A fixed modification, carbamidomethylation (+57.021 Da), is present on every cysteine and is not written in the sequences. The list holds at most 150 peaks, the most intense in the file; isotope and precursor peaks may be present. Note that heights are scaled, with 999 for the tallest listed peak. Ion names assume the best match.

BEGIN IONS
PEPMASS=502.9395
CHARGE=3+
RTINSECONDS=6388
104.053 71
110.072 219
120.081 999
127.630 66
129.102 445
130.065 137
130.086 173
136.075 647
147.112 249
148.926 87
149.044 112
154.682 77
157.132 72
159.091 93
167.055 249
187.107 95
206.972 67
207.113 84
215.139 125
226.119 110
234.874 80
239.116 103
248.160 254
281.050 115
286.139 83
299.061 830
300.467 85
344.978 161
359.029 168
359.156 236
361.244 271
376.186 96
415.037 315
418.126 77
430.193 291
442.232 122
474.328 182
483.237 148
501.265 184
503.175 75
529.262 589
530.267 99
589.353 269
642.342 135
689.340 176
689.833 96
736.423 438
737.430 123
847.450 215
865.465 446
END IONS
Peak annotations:
m/z 120.081: imm(F)
m/z 129.102: y1-H2O
m/z 130.086: y1-NH3
m/z 147.112: y1
m/z 215.139: int LT
m/z 226.119: b2-H2O
m/z 248.160: y2
m/z 286.139: int DAV
m/z 359.156: b3
m/z 361.244: y3
m/z 376.186: int FDI
m/z 430.193: b4
m/z 474.328: y4
m/z 501.265: a5
m/z 529.262: b5
m/z 530.267: b5 isotope
m/z 589.353: y5
m/z 642.342: b6
m/z 736.423: y6
m/z 737.430: y6 isotope
m/z 847.450: y7-H2O
m/z 865.465: y7
Candidate sequences:
1. DKDAVIEFDILTK, 0.99
Elemental formula: C68H111N15O23; Precursor mass error: -0.7 ppm; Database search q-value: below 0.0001; Protein: Ribosome-binding ATPase YchF (ychF, A0ABN3ZF30); Position in protein: 155-167; Organism: Bacillus atrophaeus; Measured neutral mass: 1505.797 Da; Order not fixed by the main ion series: D1-D3

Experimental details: The specimen is from Bacillus atrophaeus ATCC 9372. Sample details: strain: ATCC 9372; material: spores; extract: SDS-PAGE single band, trypsin digest. Proteins were subjected to digestion with trypsin. The instrument used was Q Exactive HF.